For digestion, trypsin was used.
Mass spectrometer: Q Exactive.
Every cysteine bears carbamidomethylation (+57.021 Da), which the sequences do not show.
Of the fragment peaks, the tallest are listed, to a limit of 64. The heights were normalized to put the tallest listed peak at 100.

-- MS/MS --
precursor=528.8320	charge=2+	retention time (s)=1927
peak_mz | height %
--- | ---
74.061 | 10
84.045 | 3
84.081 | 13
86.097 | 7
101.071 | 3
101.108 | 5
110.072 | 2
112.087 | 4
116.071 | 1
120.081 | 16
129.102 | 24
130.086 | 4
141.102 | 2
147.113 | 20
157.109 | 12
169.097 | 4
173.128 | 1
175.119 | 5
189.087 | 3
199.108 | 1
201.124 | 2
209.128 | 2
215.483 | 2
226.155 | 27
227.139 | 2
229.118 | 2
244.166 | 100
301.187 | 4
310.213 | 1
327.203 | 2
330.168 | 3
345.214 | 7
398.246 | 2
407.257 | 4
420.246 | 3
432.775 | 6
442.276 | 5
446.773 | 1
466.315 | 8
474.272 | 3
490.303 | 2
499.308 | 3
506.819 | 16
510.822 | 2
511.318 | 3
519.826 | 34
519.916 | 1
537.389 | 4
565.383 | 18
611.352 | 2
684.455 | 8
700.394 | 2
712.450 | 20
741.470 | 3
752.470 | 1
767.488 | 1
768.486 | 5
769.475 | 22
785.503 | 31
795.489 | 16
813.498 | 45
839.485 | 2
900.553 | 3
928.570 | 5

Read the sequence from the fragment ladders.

Converting the precursor at m/z 528.8320 (2+) to neutral mass gives 1055.649 Da.

The y-ion series, read from the C-terminus, with a start of 19.018 (water plus a proton):
y1 147.113: +128.095 = K
y2 244.166: +97.053 = P
y3 345.214: +101.048 = T
y ion 900.553: +555.339 = unidentified residues
Step from the final y ion to the whole peptide (MH+): 156.10 = R

b series read N-terminus first; origin at a proton (1.007):
b ion 466.315: +465.308 = unidentified residues
b ion 565.383: +99.068 = V
b ion 712.450: +147.067 = F
b ion 813.498: +101.048 = T
MH+ - H2O - last b ion: 225.15 = perhaps K + P (order unknown)

From b 466.315, y 900.553 and the neutral mass: 309.20 = unidentified residues

So far the sequence reads R{309.20}VFTPK, with masses in place of the unread parts.

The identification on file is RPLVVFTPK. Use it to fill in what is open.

309.20 = PLV (calculated 309.205)
Peptide mass: 1055.649 Da (calculated).

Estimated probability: 0.99
Annotated peaks:
74.061 T immonium
84.081 K-NH3 immonium
86.097 L/I immonium
101.108 K immonium
112.087 R-NH3 immonium
120.081 F immonium
129.102 y_1-H2O+
130.086 y_1-NH3+
147.113 y_1+
199.108 internal TP
226.155 y_2-H2O+
227.139 y_2-NH3+
244.166 y_2+
310.213 internal PLV
327.203 y_3-H2O+
345.214 y_3+
398.246 b_7-H2O++
407.257 b_7++
446.773 b_8-H2O++
466.315 b_4+
474.272 y_4-H2O+
519.826 p-H2O++
537.389 a_5+
565.383 b_5+
684.455 a_6+
712.450 b_6+
785.503 a_7+
795.489 b_7-H2O+
813.498 b_7+
900.553 y_8+